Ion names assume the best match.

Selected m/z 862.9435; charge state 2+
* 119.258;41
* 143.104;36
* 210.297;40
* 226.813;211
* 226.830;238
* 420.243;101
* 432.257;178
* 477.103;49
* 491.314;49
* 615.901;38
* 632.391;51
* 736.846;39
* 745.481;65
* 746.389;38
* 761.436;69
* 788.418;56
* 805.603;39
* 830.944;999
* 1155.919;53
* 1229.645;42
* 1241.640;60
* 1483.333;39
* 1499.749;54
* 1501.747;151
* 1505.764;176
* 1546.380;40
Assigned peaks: 432.257 (y4+) | 746.389 (y7+ +QAD) | 420.243 (b1+ +[TMTpro]-D) | 632.391 (b3+ +VL) | 761.436 (b4+ +E) | 491.314 (a2+) | 830.944 (prec-CH4SO++)
Possible identities:
1. [TMTpro]-DVLEAM[Oxidation]QADSGIR (0.90)
Elemental formula: C65[13C]7H122N18[15N]2O26S; Calculated mass: 1723.8735 Da; Precursor mass error: -0.6 ppm; Backbone bonds with an ion: 5 of 12

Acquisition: Proteolytic enzyme: trypsin. Analysis was carried out on Orbitrap Fusion Lumos.